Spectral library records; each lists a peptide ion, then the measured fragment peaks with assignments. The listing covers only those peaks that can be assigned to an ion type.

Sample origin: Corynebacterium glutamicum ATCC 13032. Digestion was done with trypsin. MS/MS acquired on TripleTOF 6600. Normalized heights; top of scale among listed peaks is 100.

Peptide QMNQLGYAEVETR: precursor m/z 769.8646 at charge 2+
101.0725 10 a1
136.0765 19 immonium Y
158.0926 8 y1-NH3
175.1198 17 y1
242.0990 17 b2-H2O
259.1408 8 y2-NH3
276.1671 45 y2
292.1291 13 int(GYA)
357.1255 40 b3-NH3
374.1484 28 b3
405.2102 10 y3
484.1924 7 b4-H2O
485.1808 15 b4-NH3
504.2725 21 y4
598.2719 7 b5-NH3
633.3256 8 y5
704.3597 30 y6
867.4246 22 y7
889.3928 7 b8-NH3
907.4290 6 y8-NH3
924.4441 100 y8
1019.5248 6 y9-H2O
1037.5284 46 y9
1148.5441 12 y10-NH3
1165.5844 14 y10
1261.6228 9 y11-H2O
1279.6183 23 y11
ID confidence: 99%